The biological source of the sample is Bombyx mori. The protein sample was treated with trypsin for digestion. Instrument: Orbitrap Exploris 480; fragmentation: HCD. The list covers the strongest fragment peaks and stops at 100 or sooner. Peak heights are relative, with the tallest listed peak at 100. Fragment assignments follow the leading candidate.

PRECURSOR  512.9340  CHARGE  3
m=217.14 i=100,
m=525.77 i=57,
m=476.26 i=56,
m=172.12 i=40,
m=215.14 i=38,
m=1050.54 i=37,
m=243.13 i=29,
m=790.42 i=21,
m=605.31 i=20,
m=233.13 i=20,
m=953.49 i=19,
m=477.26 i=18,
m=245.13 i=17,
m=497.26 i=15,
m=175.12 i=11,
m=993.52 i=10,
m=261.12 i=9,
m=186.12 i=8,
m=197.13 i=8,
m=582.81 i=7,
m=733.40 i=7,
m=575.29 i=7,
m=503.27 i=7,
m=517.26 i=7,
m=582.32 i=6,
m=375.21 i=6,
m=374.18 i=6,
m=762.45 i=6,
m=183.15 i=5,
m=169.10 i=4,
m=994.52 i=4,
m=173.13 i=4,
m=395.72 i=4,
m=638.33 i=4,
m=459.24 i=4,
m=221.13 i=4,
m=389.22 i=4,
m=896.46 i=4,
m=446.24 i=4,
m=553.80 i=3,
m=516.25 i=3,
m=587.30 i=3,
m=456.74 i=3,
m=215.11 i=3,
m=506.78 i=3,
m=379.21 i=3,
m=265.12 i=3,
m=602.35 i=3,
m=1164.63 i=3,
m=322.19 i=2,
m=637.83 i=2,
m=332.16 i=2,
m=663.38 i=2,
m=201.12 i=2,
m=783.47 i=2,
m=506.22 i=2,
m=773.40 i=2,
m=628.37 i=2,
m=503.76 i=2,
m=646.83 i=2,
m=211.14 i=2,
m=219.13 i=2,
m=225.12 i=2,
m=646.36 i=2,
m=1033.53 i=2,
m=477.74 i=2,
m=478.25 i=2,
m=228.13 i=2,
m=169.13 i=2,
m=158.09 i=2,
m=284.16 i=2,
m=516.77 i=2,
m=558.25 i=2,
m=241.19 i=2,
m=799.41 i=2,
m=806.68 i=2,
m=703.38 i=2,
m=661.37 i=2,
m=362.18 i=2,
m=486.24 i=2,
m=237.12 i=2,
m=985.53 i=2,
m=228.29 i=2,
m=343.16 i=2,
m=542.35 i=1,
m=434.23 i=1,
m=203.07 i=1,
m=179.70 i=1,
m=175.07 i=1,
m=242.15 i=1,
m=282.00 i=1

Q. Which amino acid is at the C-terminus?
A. Residue: arginine (R).

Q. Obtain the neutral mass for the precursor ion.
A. Using (m/z − 1.00728) × 3, the mass is 1535.780 Da.

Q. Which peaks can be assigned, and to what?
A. y1 (175.12), y2 (322.19), y3 (379.21), y4 (476.26), y5 (605.31), y6 (790.42), y6^2 (395.72), y7 (953.49), y8 (1050.54), y8^2 (525.77), y9^2 (582.32), y10^2 (646.83), y11^2 (703.38), b2 (245.13), b3 (374.18), y1-17 (158.09), y3-17 (362.18), y4-17 (459.24), y5-18 (587.30), y6-17 (773.40), y8-18^2 (516.77), y8-17^2 (517.26), y10-18^2 (637.83), y10-17^2 (638.33), a2 (217.14), internal LP-28 (183.15), internal LP (211.14), internal IE-28 (215.14), internal IE-18 (225.12), internal PY-28 (233.13), internal IE (243.13), internal PY (261.12), internal PYK[Carbamidomethyl] (446.24), y9^2 13C (582.81)

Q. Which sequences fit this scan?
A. MIELPYK[Carbamidomethyl]EPGFR
Certainty: 0.90